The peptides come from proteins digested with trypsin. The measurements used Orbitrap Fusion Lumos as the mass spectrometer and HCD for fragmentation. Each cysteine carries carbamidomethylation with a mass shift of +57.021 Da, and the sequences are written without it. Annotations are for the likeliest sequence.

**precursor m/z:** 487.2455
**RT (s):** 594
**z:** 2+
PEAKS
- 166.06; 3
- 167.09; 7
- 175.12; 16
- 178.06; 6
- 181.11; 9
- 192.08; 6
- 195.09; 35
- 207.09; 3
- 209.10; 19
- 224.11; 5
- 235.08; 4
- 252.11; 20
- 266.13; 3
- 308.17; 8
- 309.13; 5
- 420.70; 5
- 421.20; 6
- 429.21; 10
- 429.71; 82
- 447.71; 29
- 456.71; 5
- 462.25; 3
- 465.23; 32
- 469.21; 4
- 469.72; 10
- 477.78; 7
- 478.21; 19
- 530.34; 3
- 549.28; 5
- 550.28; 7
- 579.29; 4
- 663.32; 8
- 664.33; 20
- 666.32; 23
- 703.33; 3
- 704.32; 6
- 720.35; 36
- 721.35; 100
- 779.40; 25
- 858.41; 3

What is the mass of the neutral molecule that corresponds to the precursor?
That works out to 972.476 Da: (m/z − 1.00728) × 2.

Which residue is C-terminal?
Arginine, R.

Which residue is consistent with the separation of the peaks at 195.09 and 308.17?
That is a gap of 113.08, so it matches leucine or isoleucine (L/I) (residue mass 113.08).

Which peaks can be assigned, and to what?
167.09: a2 | 175.12: y1 | 195.09: b2 | 308.17: b3 | 579.29: y5 | 666.32: y6 | 779.40: y7

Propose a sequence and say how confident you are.
GHLSGSPYR (confidence 0.98)